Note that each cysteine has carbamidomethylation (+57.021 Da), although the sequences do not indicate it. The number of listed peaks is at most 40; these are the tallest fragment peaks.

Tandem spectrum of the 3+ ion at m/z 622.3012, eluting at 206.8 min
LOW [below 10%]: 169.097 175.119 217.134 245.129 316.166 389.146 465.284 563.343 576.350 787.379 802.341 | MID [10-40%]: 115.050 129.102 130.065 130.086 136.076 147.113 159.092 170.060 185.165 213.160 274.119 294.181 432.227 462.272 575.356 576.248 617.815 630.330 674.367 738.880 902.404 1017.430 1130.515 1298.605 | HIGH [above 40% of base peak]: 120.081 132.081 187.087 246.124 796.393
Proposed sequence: SWDEICRLDDLPAFK (0.99)
Elemental formula: C83H125N21O26S; Mass error: -0.4 ppm; Intensity explained: 54%; Backbone bonds with an ion: 7 of 14; Species: Homo sapiens
Annotation: 246.124 is a2 | 796.393 is y13^2 | 120.081 is immonium F | 274.119 is b2 | 462.272 is y4 | 129.102 is y1-H2O | 294.181 is y2 | 147.113 is y1 | 575.356 is y5 | 159.092 is immonium W | 738.880 is y12^2 | 130.086 is y1-NH3 | 617.815 is y10^2 | 169.097 is internal PA | 316.166 is internal PAF | 389.146 is b3

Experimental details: The sample was taken from Homo sapiens. Recorded for this sample: material: ejaculated spermatozoa. The protein sample was treated with trypsin for digestion. Dissociation method: HCD.